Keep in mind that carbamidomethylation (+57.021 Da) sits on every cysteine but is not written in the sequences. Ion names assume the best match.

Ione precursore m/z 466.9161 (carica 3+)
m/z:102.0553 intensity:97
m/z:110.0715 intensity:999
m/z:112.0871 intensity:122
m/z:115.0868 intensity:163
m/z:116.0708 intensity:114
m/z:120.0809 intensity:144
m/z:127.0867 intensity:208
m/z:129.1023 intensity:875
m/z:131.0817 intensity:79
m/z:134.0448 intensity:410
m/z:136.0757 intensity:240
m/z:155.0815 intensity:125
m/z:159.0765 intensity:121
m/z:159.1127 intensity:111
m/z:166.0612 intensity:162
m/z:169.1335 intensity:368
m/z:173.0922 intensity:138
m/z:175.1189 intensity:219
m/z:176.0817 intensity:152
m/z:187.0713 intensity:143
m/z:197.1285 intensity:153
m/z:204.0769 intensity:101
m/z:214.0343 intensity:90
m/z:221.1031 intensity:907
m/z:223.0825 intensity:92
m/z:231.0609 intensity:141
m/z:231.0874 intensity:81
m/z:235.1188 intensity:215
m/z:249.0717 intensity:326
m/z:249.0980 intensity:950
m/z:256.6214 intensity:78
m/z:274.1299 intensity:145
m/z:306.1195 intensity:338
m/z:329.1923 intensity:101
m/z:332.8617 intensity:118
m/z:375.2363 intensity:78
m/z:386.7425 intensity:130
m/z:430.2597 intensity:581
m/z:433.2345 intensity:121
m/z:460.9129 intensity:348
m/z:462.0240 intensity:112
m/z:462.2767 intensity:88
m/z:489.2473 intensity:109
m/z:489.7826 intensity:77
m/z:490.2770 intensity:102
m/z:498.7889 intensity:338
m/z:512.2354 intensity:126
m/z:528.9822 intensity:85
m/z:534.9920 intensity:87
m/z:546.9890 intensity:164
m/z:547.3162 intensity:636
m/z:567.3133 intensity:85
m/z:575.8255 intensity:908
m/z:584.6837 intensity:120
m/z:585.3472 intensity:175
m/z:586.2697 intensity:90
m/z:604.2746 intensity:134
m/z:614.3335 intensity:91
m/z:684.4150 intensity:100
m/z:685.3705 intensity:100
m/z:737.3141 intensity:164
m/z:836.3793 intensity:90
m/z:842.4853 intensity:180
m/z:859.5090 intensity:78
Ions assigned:
175.1189 y(1) +R
375.2363 y(3) +IS
386.7425 y(7)²⁺
859.5090 y(8) +S
430.2597 y(8)²⁺
498.7889 y(9)²⁺ +H
547.3162 y(10)²⁺ +P
575.8255 y(11)²⁺ +G
249.0980 b(2) +[Gln->pyro-Glu]-QH
306.1195 b(3) +G
585.3472 y(5)-NH3
684.4150 y(6)-NH3
842.4853 y(8)-NH3
489.7826 y(9)-H2O²⁺
490.2770 y(9)-NH3²⁺
567.3133 y(11)-NH3²⁺
231.0874 b(2)-H2O
221.1031 a(2)
460.9129 prec-H2O³⁺
127.0867 GP-CO internal
131.0817 SA-CO internal
155.0815 GP internal
159.0765 SA internal
235.1188 PH internal
110.0715 H immonium
112.0871 R-NH3 immonium
Proposed sequence: [Gln->pyro-Glu]-QHGPHSAVARISR (confidence 99%)
Bonds covered: 7 of 12; Taxon: Homo sapiens; Measured neutral mass: 1397.726 Da

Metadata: organism=Homo sapiens. Conditions of this sample: strain: EBV-transformed B-lymphoblastoid cell line; material: cells; medium: RPMI with 10% fetal calf serum; extract: HLA-DQ bound peptides, anti-DQ affinity purification and acid elution; method: nano-LC C18, Q Exactive data-dependent acquisition, positive mode. Ions fragmented via HCD.